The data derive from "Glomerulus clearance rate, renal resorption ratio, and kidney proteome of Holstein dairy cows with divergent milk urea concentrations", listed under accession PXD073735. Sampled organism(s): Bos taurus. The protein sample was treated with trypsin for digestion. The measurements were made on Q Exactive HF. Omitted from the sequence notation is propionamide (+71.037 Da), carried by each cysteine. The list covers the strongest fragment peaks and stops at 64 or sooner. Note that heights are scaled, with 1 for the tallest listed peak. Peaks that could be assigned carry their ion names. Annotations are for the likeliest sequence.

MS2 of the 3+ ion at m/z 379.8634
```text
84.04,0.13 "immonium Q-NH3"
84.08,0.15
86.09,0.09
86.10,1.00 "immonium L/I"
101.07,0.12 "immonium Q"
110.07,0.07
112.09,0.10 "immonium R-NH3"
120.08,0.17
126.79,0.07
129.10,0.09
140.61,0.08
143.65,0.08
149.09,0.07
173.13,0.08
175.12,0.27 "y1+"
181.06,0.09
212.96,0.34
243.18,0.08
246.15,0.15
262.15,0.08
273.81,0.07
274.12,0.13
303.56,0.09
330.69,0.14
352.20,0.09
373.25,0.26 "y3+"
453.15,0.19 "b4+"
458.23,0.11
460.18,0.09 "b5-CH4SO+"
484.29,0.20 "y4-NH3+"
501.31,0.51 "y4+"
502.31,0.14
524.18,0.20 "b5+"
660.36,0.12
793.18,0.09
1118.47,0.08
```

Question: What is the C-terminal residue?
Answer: R (arginine).

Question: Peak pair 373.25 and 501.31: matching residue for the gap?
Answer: The step is 128.06; glutamine (Q) has residue mass 128.06 and matches it.

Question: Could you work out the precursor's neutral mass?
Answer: Taking the proton mass 1.00728 off the m/z and then multiplying by 3 gives 1136.568 Da.

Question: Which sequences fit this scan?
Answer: M[Oxidation]TGM[Oxidation]ALQVVR
Conf.: confident, 99%

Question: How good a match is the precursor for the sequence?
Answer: Theoretical m/z = 379.8633, thus error = +0.1 ppm.

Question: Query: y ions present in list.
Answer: y1, y3 and y4.

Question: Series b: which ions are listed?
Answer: b4 and b5.

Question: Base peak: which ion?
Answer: The annotation at m/z 86.10 is immonium L/I, which stands for the immonium ion of leucine or isoleucine.